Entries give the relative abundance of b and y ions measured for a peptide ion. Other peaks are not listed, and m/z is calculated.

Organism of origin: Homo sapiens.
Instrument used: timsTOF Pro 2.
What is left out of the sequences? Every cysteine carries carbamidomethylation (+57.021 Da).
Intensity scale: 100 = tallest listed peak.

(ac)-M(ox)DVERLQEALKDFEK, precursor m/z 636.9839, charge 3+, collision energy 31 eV
305.080 70 b2
404.149 37 b3
423.224 39 y3
465.721 54 b7 2+
490.258 76 y8 2+
530.242 91 b8 2+
538.251 76 y4
610.830 70 y10 2+
666.346 16 y5
688.880 75 y11 2+
743.864 66 b12 2+
753.402 77 y12 2+
779.430 58 y6
802.376 57 b6
802.936 100 y13 2+
850.467 59 y7
860.449 85 y14 2+
930.435 44 b7
979.509 52 y8
1059.478 48 b8
1107.568 81 y9
1130.515 60 b9
1243.599 47 b10

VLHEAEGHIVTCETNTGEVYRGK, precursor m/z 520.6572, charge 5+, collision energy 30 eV
262.153 24 y4 2+
311.687 20 y5 2+
350.219 28 b3
360.235 21 y3
376.208 19 y6 2+
404.719 21 y7 2+
437.214 81 b8 2+
455.243 100 y8 2+
479.261 13 b4
493.756 36 b9 2+
512.265 15 y9 2+
523.299 55 y4
543.291 25 b10 2+
550.298 10 b5
562.788 24 y10 2+
593.814 45 b11 2+
622.367 59 y5
627.310 17 y11 2+
673.830 25 b12 2+
679.341 13 b6
736.362 24 b7
738.351 12 b13 2+
751.410 22 y6
808.431 9 y7
873.421 24 b8
909.479 25 y8
986.505 15 b9
1023.522 8 y9
1025.487 3 y18 2+
1085.574 12 b10
1124.569 8 y10

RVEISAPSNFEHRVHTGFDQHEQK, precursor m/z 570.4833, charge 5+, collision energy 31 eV
275.171 68 y2
293.171 79 b5 2+
328.690 89 b6 2+
385.219 95 b3
404.214 51 y3
466.217 83 y7 2+
477.754 62 b9 2+
494.728 54 y8 2+
498.303 58 b4
541.273 32 y4
545.252 67 y9 2+
585.336 44 b5
615.809 82 b11 2+
656.373 63 b6
663.315 57 y11 2+
669.331 100 y5
741.366 56 y12 2+
762.389 80 b13 2+
809.895 55 y13 2+
840.457 33 b8
874.417 64 y14 2+
931.427 45 y7
947.951 47 y15 2+
954.500 31 b9
959.488 39 b17 2+
988.448 23 y8
1089.496 25 y9
1090.535 19 b19 2+

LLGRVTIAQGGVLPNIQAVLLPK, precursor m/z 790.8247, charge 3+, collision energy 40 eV
244.166 18 y2
270.187 5 b5 2+
284.197 8 b3
285.205 6 y5 2+
357.250 13 y3
377.253 1 b7 2+
412.771 11 b8 2+
440.298 6 b4
441.295 7 y8 2+
470.334 9 y4
476.801 17 b9 2+
498.316 8 y9 2+
505.311 21 b10 2+
533.822 34 b11 2+
539.366 8 b5
546.842 70 y10 2+
569.402 1 y5
583.356 20 b12 2+
603.384 39 y11 2+
639.898 6 b13 2+
640.414 12 b6
640.439 13 y6
688.425 4 b14 2+
709.940 6 y14 2+
745.446 3 b15 2+
753.498 28 b7
768.498 29 y7
773.969 6 y15 2+
801.988 8 b16 2+
824.535 22 b8
866.017 2 b17 2+
866.030 8 y17 2+
881.582 11 y8
901.536 9 b18 2+
951.070 5 b19 2+
952.594 9 b9
995.625 12 y9
1007.612 4 b20 2+
1009.615 6 b10
1064.154 3 b21 2+
1066.637 33 b11
1072.649 4 y21 2+
1092.678 100 y10
1129.191 3 y22 2+
1165.705 45 b12
1205.762 16 y11
1278.789 24 b13
1304.830 3 y12
1361.851 4 y13
1375.842 4 b14
1418.873 3 y14
1489.885 1 b15
1546.932 2 y15
1602.969 3 b16

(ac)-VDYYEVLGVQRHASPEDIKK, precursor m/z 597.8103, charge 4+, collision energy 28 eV
275.208 77 y2
388.292 66 y3
590.825 100 y10 2+
654.855 88 y11 2+
729.414 71 y6
732.900 96 y13 2+
789.442 53 y14 2+
838.976 58 y15 2+
887.483 44 y8
903.497 81 y16 2+
985.029 81 y17 2+

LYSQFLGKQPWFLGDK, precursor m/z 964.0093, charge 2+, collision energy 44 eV
319.161 84 y3
432.245 77 y4
639.314 100 b5
765.393 24 y6
862.446 28 y7
937.514 69 b8
990.504 89 y8
1118.599 59 y9
1175.621 66 y10

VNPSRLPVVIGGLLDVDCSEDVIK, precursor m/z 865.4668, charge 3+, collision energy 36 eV
260.197 32 y2
474.292 39 y4
481.793 45 b9 2+
532.750 41 y9 2+
538.335 52 b10 2+
554.305 22 b5
566.846 68 b11 2+
595.356 100 b12 2+
603.335 19 y5
646.806 67 y11 2+
651.898 76 b13 2+
667.389 21 b6
690.367 24 y6
703.348 38 y12 2+
708.440 45 b14 2+
731.858 33 y13 2+
760.369 45 y14 2+
764.441 23 b7
765.954 42 b15 2+
815.488 28 b16 2+
816.911 43 y15 2+
850.398 38 y7
863.510 29 b8
866.445 37 y16 2+
873.001 36 b17 2+
953.017 41 b18 2+
962.578 22 b9
964.506 16 y18 2+
965.424 37 y8
1064.493 17 y9
1075.662 39 b10
1118.568 36 b21 2+
1132.684 25 b11
1168.102 61 b22 2+
1179.520 67 y10
1189.705 15 b12
1191.141 56 y22 2+
1224.644 23 b23 2+
1292.604 34 y11
1302.789 15 b13
1405.688 34 y12
1415.873 16 b14
1462.709 15 y13
1519.731 9 y14

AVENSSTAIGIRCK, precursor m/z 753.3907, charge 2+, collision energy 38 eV
300.155 6 b3
307.143 16 y2
414.198 16 b4
463.245 19 y3
501.230 34 b5
576.329 22 y4
588.262 12 b6
633.350 100 y5
689.310 10 b7
746.434 57 y6
760.347 12 b8
817.471 37 y7
873.431 18 b9
918.519 51 y8
930.453 13 b10
1005.551 13 y9
1043.537 18 b11
1092.583 28 y10
1199.638 20 b12
1206.626 20 y11
1335.669 14 y12
1359.669 18 b13

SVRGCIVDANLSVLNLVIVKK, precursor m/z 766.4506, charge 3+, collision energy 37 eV
275.208 3 y2
343.209 5 b3
374.276 43 y3
386.710 33 b7 2+
400.230 19 b4
444.224 54 b8 2+
463.823 26 y8 2+
479.742 44 b9 2+
487.360 25 y4
536.764 68 b10 2+
556.874 50 y10 2+
560.261 19 b5
586.429 28 y5
593.306 26 b11 2+
613.416 12 y11 2+
636.822 25 b12 2+
670.437 33 y12 2+
673.345 25 b6
686.356 26 b13 2+
699.513 50 y6
705.956 29 y13 2+
742.898 28 b14 2+
763.469 21 y14 2+
772.413 55 b7
799.920 32 b15 2+
813.556 100 y7
856.462 43 b16 2+
887.440 12 b8
905.996 30 b17 2+
926.640 43 y8
958.477 47 b9
962.538 11 b18 2+
1025.708 40 y9
1072.520 23 b10
1112.740 24 y10
1185.604 17 b11
1225.824 16 y11
1272.636 16 b12
1339.867 12 y12
1371.705 20 b13
1410.904 6 y13
1525.931 8 y14
1598.832 16 b15